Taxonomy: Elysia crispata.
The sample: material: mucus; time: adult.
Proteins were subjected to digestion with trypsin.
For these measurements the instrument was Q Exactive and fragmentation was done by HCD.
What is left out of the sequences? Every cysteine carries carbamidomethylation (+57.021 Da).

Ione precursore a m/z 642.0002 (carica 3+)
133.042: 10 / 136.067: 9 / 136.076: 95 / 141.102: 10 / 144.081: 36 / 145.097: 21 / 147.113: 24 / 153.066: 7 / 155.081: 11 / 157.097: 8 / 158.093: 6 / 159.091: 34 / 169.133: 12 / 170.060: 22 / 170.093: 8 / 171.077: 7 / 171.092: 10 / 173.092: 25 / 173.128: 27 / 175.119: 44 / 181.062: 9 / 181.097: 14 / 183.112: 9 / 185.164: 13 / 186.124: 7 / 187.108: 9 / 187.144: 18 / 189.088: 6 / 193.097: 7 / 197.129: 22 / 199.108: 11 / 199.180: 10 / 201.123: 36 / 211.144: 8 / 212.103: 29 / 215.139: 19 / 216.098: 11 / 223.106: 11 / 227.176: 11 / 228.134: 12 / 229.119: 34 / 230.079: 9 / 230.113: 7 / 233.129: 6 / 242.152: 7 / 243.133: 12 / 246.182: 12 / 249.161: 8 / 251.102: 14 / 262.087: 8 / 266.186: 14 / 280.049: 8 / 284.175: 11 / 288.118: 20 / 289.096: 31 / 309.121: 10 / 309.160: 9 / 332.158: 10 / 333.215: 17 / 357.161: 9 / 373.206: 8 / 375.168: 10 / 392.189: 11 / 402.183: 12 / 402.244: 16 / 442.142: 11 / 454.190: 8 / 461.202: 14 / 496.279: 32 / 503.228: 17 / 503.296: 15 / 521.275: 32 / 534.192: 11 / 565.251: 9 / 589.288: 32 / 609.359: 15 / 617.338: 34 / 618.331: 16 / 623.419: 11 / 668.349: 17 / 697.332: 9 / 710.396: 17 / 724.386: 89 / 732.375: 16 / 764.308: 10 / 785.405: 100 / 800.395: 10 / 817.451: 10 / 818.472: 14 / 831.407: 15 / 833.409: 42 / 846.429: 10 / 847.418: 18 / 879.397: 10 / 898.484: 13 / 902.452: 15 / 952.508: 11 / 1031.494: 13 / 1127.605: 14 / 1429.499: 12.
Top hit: TALNPNWTQLPVGYHGR
ID confidence: good
Other candidates: n/a
Formula: C87H130N26O24
Calculated monoisotopic mass: 1922.9751 Da
Intensity explained: 23%
Cleavages seen: 6 of 16
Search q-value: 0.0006
Taxon: Elysia crispata
Observed mass: 1922.979 Da
Residues whose order the peaks leave open: T1-A2, L3-W7, T8-Q9, P11-V12, G13-G16
Ion assignments: 136.076 -> Imm-Y; 145.097 -> a2+; 155.081 -> b2-H2O+; 158.093 -> y1-NH3+; 159.091 -> Imm-W; 173.092 -> b2+; 175.119 -> y1+; 589.288 -> y5+; 785.405 -> y7+; 898.484 -> y8+; 1127.605 -> y10+